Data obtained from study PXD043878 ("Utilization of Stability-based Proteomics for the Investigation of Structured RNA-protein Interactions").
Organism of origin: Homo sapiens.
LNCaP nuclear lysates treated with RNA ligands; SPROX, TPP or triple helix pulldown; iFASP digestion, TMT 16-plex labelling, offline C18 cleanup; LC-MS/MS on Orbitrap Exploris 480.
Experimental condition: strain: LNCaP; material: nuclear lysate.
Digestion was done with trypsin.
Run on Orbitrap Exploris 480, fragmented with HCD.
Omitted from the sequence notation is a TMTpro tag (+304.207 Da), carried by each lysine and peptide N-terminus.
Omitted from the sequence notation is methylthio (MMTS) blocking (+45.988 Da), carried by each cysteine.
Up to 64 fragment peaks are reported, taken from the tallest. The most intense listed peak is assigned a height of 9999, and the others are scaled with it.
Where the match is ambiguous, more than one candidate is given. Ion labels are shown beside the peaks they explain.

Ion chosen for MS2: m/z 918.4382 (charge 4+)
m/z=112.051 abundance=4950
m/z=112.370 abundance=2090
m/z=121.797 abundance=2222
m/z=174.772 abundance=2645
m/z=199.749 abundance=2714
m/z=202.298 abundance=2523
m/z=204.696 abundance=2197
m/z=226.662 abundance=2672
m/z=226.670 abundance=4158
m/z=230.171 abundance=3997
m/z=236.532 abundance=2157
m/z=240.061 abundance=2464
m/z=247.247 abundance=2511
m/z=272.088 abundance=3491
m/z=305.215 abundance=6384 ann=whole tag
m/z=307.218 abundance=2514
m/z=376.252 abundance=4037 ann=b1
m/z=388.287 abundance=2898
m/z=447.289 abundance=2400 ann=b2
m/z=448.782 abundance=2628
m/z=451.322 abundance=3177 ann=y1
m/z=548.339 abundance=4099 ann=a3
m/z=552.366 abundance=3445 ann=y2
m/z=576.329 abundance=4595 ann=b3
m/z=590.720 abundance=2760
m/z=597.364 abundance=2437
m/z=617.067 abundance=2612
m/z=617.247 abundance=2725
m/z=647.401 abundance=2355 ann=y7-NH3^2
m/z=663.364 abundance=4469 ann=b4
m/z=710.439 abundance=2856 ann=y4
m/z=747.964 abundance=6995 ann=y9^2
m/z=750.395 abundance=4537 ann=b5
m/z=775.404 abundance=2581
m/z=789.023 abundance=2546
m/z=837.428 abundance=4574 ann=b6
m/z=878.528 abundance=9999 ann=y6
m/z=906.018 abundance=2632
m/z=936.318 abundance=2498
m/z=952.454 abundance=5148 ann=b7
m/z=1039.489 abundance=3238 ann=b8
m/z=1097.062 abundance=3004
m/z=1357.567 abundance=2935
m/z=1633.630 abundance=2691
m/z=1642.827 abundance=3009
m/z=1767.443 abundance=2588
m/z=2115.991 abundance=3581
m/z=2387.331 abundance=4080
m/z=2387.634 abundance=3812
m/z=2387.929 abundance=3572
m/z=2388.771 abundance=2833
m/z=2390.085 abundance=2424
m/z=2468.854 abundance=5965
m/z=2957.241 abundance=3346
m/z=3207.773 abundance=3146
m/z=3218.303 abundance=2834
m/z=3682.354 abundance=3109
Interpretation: AAESSSDSSDSDSSEDDEAPSKPAGTTK
Assignment confidence: 90%
Mods: only the fixed ones; Chemical formula: C130[13C]21H243N33[15N]6O65; Theoretical neutral mass: 3669.7435 Da; Precursor mass error: -5.4 ppm; Matched intensity: 37%; Bond coverage: 13 of 27; Taxon: Homo sapiens